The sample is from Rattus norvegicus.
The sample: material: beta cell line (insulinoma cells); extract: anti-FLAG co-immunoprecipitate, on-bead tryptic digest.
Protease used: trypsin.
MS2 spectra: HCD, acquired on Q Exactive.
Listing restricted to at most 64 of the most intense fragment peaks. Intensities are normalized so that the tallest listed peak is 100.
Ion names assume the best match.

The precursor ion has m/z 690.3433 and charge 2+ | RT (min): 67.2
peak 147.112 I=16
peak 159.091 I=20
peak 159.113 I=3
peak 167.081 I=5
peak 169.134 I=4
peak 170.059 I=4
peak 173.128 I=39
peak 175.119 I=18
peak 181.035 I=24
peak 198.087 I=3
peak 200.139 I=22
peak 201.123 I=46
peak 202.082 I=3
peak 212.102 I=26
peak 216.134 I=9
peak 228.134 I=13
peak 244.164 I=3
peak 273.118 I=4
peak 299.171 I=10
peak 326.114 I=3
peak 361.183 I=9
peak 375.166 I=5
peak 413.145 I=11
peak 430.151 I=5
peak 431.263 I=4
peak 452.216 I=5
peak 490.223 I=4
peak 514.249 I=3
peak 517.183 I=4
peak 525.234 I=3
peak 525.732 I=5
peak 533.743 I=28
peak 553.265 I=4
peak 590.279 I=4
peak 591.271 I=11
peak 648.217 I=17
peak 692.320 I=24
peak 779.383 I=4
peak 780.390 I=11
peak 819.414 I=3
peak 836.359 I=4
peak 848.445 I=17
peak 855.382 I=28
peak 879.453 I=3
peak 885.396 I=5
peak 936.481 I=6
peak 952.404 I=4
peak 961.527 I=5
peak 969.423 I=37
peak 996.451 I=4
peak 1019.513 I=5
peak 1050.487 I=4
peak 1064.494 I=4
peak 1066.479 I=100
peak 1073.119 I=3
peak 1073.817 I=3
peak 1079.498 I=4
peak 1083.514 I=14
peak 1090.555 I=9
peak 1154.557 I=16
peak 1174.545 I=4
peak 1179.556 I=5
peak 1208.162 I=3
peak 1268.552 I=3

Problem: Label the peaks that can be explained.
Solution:
- 175.119: y1 +R
- 361.183: y3 +GE
- 490.223: y4 +E
- 591.271: y5 +T
- 692.320: y6 +T
- 855.382: y7 +Y
- 969.423: y8 +N
- 1066.479: y9 +P
- 533.743: y9^2
- 1179.556: y10 +L
- 590.279: y10^2
- 201.123: b2 +SL
- 952.404: y8-NH3
- 525.234: y9-NH3^2
- 173.128: a2
- 212.102: PN internal
- 375.166: PNY internal

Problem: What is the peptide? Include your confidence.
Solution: SLLPNYTTEGER 0.99

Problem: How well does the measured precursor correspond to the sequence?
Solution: Calc. m/z 690.3437, error -0.6 ppm.